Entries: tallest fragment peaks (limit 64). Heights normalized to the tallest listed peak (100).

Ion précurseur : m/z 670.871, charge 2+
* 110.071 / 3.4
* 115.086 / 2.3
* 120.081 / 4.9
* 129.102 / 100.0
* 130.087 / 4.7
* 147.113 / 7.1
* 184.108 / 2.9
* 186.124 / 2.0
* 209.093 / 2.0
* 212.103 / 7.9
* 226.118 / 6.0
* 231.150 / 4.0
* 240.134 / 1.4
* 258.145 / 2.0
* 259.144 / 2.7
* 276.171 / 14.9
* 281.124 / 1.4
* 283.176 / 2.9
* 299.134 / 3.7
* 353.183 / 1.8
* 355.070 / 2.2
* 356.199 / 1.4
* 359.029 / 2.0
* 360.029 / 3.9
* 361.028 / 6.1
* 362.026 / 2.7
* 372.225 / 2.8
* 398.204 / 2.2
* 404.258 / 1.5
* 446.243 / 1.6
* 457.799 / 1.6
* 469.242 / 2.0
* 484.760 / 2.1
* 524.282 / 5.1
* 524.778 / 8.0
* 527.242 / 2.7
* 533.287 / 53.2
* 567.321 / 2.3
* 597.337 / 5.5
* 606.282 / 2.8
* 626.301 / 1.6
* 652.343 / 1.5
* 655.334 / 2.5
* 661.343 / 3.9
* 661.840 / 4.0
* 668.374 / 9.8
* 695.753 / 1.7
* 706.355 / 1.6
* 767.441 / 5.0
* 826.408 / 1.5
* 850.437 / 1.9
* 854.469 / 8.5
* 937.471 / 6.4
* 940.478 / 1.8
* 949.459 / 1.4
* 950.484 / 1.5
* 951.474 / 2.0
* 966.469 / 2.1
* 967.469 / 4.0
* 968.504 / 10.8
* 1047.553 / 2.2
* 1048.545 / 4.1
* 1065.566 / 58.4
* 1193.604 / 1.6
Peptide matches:
- FKPNSVTYRTK, 99%
Intensity explained: 79%
Fragment matches: y1 = 147.113, y3 = 404.258, y4 = 567.321, y5 = 668.374, y6 = 767.441, y7 = 854.469, y8 = 968.504, y8^2 = 484.760, y9 = 1065.566, y9^2 = 533.287, y10^2 = 597.337, b2 = 276.171, b8 = 937.471, b8^2 = 469.242, y1-18 = 129.102, y1-17 = 130.087, y8-17 = 951.474, y9-18 = 1047.553, y9-17 = 1048.545, y9-18^2 = 524.282, y9-17^2 = 524.778, b2-17 = 259.144, b3-17 = 356.199, internal PN-28 = 184.108, internal PN = 212.103, internal PNS-18 = 281.124, internal PNS = 299.134, internal PNSV = 398.204, imm. F = 120.081

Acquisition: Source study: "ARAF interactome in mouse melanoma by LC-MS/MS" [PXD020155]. The sample material stems from Mus musculus. Experimental condition: strain: NRAS-mutated mouse melanoma cells; material: cultured melanoma cells; medium: HAM F-12 with 10% fetal bovine serum; extract: anti-ARAF immunoprecipitation, on-bead tryptic digest. The proteins were cleaved with trypsin. Acquisition details: instrument Q Exactive HF-X, fragmentation HCD.